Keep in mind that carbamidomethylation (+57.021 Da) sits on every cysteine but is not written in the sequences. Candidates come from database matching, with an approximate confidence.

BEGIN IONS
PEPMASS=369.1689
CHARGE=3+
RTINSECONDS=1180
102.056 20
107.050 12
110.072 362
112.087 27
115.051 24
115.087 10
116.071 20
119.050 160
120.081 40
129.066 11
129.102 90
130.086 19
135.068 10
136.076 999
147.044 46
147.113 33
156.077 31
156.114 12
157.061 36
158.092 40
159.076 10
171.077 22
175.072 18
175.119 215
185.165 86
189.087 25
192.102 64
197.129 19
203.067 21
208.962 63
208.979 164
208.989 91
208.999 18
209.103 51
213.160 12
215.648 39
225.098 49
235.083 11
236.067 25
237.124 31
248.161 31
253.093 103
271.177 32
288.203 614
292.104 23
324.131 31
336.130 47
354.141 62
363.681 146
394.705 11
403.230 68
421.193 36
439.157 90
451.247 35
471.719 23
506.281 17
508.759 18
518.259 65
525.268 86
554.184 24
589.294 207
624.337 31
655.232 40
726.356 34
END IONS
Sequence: YTDHADDLR
Match probability: 99%
PTMs: none
Elemental formula: C46H68N14O18
Mass error: +1.1 ppm
Share of listed intensity explained: 68%
Measured neutral mass: 1104.485 Da
Residues whose order the peaks leave open: none
Peak annotations: imm(H) at 110.072, imm(R-NH3) at 112.087, imm(Y) at 136.076, y1-NH3 at 158.092, y1 at 175.119, int. HA at 209.103, int. DH-CO at 225.098, a2 at 237.124, int. DH at 253.093, y2-NH3 at 271.177, y2 at 288.203, int. DHA at 324.131, int. TDH-H2O at 336.130, int. TDH at 354.141, y6 2+ at 363.681, y3 at 403.230, y7 2+ at 421.193, int. DHAD at 439.157, y8 2+ at 471.719, y4 at 518.259, y5 at 589.294, y6 at 726.356

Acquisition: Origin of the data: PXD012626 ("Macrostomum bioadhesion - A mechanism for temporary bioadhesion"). This sample is of Macrostomum lignano origin. Conditions of this sample: strain: DV1; material: tail tissue; extract: deglycosylated. The protease used was trypsin. Run on Q Exactive, fragmented with HCD.